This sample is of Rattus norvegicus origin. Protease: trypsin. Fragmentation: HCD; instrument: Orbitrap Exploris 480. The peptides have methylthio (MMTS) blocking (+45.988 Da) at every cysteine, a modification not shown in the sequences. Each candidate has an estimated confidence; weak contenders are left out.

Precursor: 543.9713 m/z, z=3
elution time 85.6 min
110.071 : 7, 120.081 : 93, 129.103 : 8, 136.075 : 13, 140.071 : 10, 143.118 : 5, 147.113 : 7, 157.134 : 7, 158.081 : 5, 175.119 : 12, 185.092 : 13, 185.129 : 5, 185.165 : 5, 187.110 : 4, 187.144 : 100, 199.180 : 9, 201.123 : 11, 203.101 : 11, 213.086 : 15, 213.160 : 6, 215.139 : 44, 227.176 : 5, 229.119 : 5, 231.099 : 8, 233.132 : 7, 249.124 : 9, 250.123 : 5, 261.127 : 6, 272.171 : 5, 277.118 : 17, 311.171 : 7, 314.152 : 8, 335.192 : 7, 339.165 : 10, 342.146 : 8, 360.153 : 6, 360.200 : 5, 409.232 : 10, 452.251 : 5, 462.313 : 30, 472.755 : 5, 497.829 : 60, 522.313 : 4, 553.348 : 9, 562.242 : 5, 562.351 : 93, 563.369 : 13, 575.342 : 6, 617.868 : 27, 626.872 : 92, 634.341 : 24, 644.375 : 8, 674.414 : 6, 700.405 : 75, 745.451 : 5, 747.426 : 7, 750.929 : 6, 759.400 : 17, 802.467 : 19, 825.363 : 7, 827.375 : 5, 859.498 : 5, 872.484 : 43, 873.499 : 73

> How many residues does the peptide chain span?
Length: 14 residues.

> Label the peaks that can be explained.
* 562.351 = y10++
* 120.081 = F immonium
* 626.872 = y11++
* 700.405 = y12++
* 497.829 = y9++
* 462.313 = y8++
* 617.868 = y11-H2O++
* 277.118 = int FE
* 213.086 = b2-H2O
* 175.119 = y1
* 203.101 = a2
* 199.180 = int LL-CO
* 553.348 = y10-H2O++
* 249.124 = int TF
* 231.099 = b2
* 213.160 = int VL
* 360.153 = b3-H2O
* 750.929 = y13++
* 227.176 = int LL
* 185.165 = int VL-CO
* 272.171 = y2

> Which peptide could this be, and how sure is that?
1) ETFEEAGVLLLRPR | 0.99

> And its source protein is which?
Acyl-coenzyme A diphosphatase NUDT19 (Nudt19, Q6AYD9), residues 112 to 125.

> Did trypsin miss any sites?
Missed cleavages: none.

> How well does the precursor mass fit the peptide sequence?
The theoretical m/z is 543.9701, which gives an error of +2.1 ppm.

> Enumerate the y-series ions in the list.
y1, y2, y8, y9, y10, y11, y12 and y13.